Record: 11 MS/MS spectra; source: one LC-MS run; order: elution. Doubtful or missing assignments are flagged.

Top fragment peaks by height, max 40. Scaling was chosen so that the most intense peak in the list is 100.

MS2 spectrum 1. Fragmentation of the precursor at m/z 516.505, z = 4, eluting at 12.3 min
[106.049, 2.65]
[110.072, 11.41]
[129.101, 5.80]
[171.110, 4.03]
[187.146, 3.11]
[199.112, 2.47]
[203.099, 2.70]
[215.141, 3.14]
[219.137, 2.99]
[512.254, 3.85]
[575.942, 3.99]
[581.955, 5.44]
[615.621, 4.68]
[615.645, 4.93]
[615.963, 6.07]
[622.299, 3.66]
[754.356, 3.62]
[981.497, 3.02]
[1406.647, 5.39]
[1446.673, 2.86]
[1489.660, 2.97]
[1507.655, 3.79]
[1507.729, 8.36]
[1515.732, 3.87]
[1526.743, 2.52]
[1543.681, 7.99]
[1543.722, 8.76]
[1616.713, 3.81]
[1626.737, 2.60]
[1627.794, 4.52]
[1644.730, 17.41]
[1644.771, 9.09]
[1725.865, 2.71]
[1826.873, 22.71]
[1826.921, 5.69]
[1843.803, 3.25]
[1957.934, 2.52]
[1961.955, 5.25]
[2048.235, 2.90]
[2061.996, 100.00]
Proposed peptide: TPTEKDEYACRVNHVTLS - 90%
Mods: none
Matched intensity: 37%
Protein's organism: Homo sapiens
Labelled peaks: y1 = 106.05; y2 = 219.14; y16+++ = 622.30; y17 = 1961.96; y17++ = 981.50; b2 = 199.11; b13 = 1507.66; b13++ = 754.36; b14 = 1644.73; b15+++ = 581.96; b16+++ = 615.62; b17 = 1957.93; b13-H2O = 1489.66; b14-H2O = 1626.74; b15-H2O = 1725.87; b16-H2O = 1826.87; a2 = 171.11; precursor-NH3++++ = 512.25; immonium H = 110.07; b16+++ iso1 = 615.96

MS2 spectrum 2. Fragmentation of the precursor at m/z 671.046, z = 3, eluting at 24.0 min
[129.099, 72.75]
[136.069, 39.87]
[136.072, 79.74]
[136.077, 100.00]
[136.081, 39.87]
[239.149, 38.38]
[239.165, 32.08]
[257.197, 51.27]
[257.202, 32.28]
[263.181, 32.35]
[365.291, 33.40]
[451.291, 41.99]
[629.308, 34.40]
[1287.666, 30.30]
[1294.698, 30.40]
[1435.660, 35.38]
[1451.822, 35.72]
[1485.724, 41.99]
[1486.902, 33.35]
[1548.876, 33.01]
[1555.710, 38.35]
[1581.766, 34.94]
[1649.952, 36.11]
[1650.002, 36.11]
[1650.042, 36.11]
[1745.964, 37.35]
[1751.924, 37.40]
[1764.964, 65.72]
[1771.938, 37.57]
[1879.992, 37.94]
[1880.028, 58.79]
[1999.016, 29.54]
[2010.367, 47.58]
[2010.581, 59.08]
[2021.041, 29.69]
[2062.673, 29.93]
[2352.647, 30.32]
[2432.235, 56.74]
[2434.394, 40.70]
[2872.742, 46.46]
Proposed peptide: KKVVVYLQKLDTAYDDL - 90%
Mods: none
Matched intensity: 26%
Protein's organism: Homo sapiens
Labelled peaks: y11 = 1294.70; b2 = 257.20; b2++ = 129.10; b13 = 1486.90; b14 = 1649.95; b15 = 1764.96; b16 = 1880.03; immonium Y = 136.08

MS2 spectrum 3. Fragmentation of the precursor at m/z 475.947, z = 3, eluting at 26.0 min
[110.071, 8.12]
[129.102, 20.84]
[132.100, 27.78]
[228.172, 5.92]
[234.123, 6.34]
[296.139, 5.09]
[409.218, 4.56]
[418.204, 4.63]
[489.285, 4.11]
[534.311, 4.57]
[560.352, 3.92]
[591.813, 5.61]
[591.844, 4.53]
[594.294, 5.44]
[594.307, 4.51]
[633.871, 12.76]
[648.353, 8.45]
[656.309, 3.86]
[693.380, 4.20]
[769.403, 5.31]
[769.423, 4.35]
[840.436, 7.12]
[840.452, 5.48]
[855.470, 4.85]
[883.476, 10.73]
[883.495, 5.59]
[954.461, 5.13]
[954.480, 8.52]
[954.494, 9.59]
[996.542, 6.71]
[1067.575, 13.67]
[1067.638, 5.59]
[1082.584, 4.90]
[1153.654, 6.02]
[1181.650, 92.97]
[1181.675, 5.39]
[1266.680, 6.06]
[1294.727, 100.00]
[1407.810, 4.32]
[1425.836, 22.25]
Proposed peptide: VKNFVASHIANIL - 99%
Mods: none
Matched intensity: 65%
Protein's organism: Homo sapiens
Labelled peaks: y1 = 132.10; b2 = 228.17; b4 = 489.29; b8 = 883.48; b9 = 996.54; b10 = 1067.58; b10++ = 534.31; b11 = 1181.65; b12 = 1294.73; a11 = 1153.65; precursor = 1425.84; internal ASH = 296.14; internal ASHI = 409.22; immonium H = 110.07

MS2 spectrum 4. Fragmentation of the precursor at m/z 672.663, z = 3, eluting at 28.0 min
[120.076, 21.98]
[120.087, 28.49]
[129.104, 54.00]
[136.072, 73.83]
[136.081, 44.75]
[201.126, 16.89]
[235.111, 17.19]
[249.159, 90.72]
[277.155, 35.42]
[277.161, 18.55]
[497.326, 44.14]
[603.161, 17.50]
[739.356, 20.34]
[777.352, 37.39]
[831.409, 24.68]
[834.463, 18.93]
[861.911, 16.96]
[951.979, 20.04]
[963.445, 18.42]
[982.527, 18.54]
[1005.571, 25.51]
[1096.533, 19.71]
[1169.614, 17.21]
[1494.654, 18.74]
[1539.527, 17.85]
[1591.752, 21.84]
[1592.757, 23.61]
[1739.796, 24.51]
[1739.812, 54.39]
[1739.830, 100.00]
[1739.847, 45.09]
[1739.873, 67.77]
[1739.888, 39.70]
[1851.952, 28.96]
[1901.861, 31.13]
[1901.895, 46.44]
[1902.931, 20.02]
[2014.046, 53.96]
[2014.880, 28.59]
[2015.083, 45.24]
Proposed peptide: IYFDSDAKIEECKDLNI - 90%
Mods: none
Matched intensity: 20%
Protein's organism: Homo sapiens
Labelled peaks: y8 = 963.45; y13++ = 739.36; y14 = 1592.76; y15 = 1739.81; y16 = 1902.93; b2 = 277.16; y15-NH3++ = 861.91; a2 = 249.16

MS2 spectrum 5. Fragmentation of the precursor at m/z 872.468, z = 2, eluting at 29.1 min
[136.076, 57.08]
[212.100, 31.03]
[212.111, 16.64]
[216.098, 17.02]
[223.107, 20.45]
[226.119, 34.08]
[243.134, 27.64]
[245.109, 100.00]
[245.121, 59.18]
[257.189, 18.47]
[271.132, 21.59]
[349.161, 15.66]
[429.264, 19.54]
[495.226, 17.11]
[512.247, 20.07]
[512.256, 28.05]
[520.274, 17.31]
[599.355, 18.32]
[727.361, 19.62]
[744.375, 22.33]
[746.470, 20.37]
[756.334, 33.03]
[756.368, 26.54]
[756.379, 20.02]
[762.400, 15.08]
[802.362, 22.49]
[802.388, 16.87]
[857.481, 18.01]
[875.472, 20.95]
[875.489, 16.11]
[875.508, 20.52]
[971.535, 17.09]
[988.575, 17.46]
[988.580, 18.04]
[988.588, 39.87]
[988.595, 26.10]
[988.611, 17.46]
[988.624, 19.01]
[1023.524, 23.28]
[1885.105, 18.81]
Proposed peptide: ELLDKYLIPNATQPE - 90%
Mods: none
Matched intensity: 37%
Protein's organism: Homo sapiens
Labelled peaks: y2 = 245.11; y7 = 756.37; b2 = 243.13; b5 = 599.36; b6 = 762.40; b7 = 875.49; b8 = 988.58; b6-H2O = 744.38; b7-H2O = 857.48; b8-NH3 = 971.54; internal PNATQ = 512.25; internal LDKY = 520.27; immonium Y = 136.08

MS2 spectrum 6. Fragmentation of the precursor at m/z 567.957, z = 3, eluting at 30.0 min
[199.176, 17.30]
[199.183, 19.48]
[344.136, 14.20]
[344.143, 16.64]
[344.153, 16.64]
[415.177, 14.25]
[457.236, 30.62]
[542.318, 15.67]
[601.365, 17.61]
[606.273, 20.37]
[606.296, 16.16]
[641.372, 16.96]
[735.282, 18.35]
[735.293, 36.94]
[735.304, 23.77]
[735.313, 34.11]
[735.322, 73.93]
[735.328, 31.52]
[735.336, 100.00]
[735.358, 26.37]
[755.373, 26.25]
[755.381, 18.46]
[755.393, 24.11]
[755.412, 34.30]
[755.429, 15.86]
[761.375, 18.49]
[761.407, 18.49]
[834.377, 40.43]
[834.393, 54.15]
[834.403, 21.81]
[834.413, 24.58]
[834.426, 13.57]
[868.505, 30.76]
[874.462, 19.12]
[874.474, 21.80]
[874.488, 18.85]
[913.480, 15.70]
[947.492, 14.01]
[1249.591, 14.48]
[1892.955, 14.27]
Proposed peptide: IIDDLANLVENTDEK - 90%
Mods: none
Matched intensity: 24%
Protein's organism: Homo sapiens
Labelled peaks: y5 = 606.27; y6 = 735.31; y7 = 834.38; y8 = 947.49; b4 = 457.24; b6 = 641.37; b7 = 755.39; b8 = 868.51; a2 = 199.18; internal IDD = 344.14

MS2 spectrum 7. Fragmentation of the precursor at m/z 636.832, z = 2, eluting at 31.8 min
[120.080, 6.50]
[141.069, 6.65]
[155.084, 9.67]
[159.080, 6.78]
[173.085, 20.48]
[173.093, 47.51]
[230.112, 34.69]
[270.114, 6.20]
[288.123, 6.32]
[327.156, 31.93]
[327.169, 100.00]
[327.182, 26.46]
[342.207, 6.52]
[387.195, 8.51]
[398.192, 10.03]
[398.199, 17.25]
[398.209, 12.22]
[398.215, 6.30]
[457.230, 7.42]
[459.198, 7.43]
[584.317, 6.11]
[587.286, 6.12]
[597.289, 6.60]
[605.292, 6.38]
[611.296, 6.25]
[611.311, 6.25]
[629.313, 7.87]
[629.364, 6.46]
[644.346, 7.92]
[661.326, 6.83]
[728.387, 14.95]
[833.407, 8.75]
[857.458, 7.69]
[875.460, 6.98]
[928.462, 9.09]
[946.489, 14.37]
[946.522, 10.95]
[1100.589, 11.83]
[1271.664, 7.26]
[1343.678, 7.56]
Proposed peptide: LDIGTEVFAPGPG - 99%
Mods: none
Matched intensity: 63%
Protein's organism: Homo sapiens
Labelled peaks: y2 = 173.09; y3 = 230.11; y4 = 327.17; y5 = 398.20; y7 = 644.35; b3 = 342.21; b6 = 629.31; b7 = 728.39; b8 = 875.46; b9 = 946.49; b11 = 1100.59; y2-H2O = 155.08; b6-H2O = 611.31; b8-H2O = 857.46; b9-H2O = 928.46; internal GT-H2O = 141.07; internal GT = 159.08; internal GTE-H2O = 270.11; internal GTE = 288.12; internal DIGT = 387.20; immonium F = 120.08

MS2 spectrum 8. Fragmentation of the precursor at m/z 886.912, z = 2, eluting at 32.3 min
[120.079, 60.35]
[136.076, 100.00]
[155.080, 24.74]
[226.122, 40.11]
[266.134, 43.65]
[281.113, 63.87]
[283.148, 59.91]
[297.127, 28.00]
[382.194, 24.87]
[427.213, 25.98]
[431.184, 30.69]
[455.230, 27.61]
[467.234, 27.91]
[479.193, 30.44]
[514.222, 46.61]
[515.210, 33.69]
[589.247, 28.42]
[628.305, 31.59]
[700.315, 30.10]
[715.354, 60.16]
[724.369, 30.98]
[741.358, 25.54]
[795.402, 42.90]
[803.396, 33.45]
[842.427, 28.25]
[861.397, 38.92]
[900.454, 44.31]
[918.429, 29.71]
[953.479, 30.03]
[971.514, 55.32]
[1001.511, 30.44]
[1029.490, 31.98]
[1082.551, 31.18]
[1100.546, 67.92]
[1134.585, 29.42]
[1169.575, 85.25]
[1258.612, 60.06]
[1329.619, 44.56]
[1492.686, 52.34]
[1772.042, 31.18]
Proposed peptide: APPPYSSISAESAAYFD - 90%
Mods: none
Matched intensity: 51%
Protein's organism: Homo sapiens
Labelled peaks: y2 = 281.11; y4 = 515.21; b7 = 700.32; b9 = 900.45; b10 = 971.51; b11 = 1100.55; b13 = 1258.61; b14 = 1329.62; b15 = 1492.69; b8-H2O = 795.40; b10-H2O = 953.48; b11-H2O = 1082.55; b12-H2O = 1169.58; internal PPPY = 455.23; immonium F = 120.08; immonium Y = 136.08

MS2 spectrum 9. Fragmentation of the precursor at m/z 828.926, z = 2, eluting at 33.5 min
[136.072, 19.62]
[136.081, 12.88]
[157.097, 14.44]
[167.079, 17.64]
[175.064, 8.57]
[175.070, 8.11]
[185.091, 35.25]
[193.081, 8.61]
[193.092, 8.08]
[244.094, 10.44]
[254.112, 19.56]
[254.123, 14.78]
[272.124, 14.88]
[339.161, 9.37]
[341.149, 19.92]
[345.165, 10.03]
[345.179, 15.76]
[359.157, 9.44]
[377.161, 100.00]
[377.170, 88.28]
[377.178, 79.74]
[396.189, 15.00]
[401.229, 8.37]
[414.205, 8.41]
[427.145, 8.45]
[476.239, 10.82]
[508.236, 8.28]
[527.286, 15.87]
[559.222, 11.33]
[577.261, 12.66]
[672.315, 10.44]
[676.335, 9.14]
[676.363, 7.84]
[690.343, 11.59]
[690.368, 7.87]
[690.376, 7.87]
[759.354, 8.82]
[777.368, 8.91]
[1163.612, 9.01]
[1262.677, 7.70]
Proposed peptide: SSGLYSLSSVVTVPSSS - 99%
Mods: none
Matched intensity: 34%
Labelled peaks: y2 = 193.08; y4 = 377.17; y5 = 476.24; y6 = 577.26; y7 = 676.36; b2 = 175.07; b4 = 345.18; b5 = 508.24; y4-H2O = 359.16; b7-H2O = 690.34; b8-H2O = 777.37; b12-H2O = 1163.61; b13-H2O = 1262.68; internal PSS-H2O = 254.11; internal PSS = 272.12

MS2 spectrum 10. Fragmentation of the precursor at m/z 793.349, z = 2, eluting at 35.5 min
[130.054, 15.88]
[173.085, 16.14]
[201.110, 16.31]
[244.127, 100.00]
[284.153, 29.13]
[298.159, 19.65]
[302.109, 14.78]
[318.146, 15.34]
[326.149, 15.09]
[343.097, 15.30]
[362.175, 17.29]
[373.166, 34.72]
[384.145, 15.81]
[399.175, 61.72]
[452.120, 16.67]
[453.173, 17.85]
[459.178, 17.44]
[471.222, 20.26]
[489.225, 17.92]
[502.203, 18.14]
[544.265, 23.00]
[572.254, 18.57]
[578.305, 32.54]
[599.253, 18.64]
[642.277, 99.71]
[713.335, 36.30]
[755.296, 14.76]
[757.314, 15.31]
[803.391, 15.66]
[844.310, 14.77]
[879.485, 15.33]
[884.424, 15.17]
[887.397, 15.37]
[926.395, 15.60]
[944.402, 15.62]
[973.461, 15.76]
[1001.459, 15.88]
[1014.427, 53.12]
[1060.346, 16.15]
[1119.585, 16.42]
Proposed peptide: EDVDLPCTAPWDPQ - 90%
Mods: none
Matched intensity: 40%
Protein's organism: Homo sapiens
Labelled peaks: y2 = 244.13; y5 = 642.28; y6 = 713.34; y9 = 1014.43; b4 = 459.18; b5 = 572.25; b9 = 944.40; y1-NH3 = 130.05; b9-H2O = 926.40; a5 = 544.27

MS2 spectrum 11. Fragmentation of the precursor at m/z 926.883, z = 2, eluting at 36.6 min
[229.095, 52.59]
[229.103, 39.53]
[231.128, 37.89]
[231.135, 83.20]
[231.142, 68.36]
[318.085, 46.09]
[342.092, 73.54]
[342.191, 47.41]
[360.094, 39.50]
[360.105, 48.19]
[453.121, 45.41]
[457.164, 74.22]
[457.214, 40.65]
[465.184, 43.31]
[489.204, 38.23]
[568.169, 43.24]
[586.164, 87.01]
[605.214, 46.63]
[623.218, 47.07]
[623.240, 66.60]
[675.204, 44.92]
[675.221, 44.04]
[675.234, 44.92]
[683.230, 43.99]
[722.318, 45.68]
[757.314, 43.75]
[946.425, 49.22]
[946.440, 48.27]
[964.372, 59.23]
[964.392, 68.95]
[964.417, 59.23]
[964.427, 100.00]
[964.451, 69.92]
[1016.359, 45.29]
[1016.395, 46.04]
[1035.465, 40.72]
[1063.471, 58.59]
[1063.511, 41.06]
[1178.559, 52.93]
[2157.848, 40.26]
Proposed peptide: EDDEDAPMITGFSDDVP - 60%
Labelled peaks: y11 = 1178.56; b3 = 360.11; b6 = 675.20; b9 = 1016.40; y10-H2O = 1063.47; b3-H2O = 342.09; b5-H2O = 586.16

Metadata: Sampled organism(s): Homo sapiens. Experimental condition: run type: fraction series; strain: IHW09075; material: HLA-homozygous B lymphoblastoid cells; medium: RPMI with 15% fetal bovine serum and sodium pyruvate; extract: HLA-DQ-bound peptides (SPVL3 antibody affinity eluate); fraction: RP-HPLC fraction 23. Sample preparation did not include digestion with a protease. Source instrument: TripleTOF 5600.